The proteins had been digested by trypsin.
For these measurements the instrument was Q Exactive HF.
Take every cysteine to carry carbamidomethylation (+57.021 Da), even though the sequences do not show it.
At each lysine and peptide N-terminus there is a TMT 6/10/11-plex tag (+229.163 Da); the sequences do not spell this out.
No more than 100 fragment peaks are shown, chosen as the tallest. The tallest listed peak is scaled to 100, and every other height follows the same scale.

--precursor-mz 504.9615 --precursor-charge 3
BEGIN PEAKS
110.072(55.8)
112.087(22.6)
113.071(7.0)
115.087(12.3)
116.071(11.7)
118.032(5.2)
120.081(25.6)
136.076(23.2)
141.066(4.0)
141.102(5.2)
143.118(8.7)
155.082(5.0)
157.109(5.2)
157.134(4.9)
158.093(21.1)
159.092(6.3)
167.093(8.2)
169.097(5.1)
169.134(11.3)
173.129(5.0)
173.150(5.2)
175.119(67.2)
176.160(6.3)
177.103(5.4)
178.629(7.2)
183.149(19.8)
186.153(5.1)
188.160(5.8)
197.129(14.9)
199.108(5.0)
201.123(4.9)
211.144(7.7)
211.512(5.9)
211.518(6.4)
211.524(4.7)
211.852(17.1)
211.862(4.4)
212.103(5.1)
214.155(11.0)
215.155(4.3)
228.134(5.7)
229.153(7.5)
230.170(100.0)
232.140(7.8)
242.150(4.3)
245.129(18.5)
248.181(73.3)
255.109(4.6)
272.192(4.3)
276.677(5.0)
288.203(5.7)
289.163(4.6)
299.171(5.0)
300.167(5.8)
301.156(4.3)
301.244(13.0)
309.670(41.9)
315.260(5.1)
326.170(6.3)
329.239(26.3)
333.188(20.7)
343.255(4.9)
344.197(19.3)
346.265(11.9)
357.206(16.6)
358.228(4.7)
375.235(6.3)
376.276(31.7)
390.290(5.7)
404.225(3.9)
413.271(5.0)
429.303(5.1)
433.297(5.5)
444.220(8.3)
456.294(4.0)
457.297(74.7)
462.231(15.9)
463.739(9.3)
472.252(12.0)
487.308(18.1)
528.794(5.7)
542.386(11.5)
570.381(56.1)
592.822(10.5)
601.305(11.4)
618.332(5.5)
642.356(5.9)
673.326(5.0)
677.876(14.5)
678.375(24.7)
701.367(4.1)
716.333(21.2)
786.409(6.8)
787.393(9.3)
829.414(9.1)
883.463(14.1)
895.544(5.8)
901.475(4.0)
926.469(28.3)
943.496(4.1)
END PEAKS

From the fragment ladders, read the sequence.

The uncharged mass of the precursor at m/z 504.9615 (3+) is 1511.863 Da.

y ladder from the C-terminus, baseline water + proton = 19.018:
y1 175.119: +156.101 = R
y2 232.140: +57.021 = G
y3 333.188: +101.048 = T
y4 462.231: +129.043 = E
y5 618.332: +156.101 = R
y? 943.496: +325.164 = unidentified residues
End of the y ladder to MH+: 569.37 = unidentified residues

b ladder, read from the N-terminal end, beginning with a proton (1.007):
b1 329.239: +328.232 = V with the terminal +229.16
b2 457.297: +128.058 = Q
b3 570.381: +113.084 = L/I
b? 895.544: +325.163 = unidentified residues

Together the steps give VQL(325.163 Da)RETGR, with each open stretch written as its mass. I and L are not distinguished.

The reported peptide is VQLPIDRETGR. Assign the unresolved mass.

PID accounts for the 325.163 gap (calc. 325.164).
Peptide mass: 1511.862 Da (calculated).

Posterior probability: 0.99
Fragment ions:
mz,ion
175.12,y1+
232.14,y2+
333.19,y3+
462.23,y4+
618.33,y5+
309.67,y5++
943.50,y8+
472.25,y8++
528.79,y9++
592.82,y10++
329.24,b1+
457.30,b2+
570.38,b3+
895.54,b6+
157.11,y1-H2O+
158.09,y1-NH3+
444.22,y4-H2O+
601.31,y5-NH3+
301.16,y5-NH3++
716.33,y6-NH3+
829.41,y7-NH3+
926.47,y8-NH3+
463.74,y8-NH3++
301.24,a1+
429.30,a2+
542.39,a3+
326.17,PID internal
112.09,immonium R-NH3
230.17,whole tag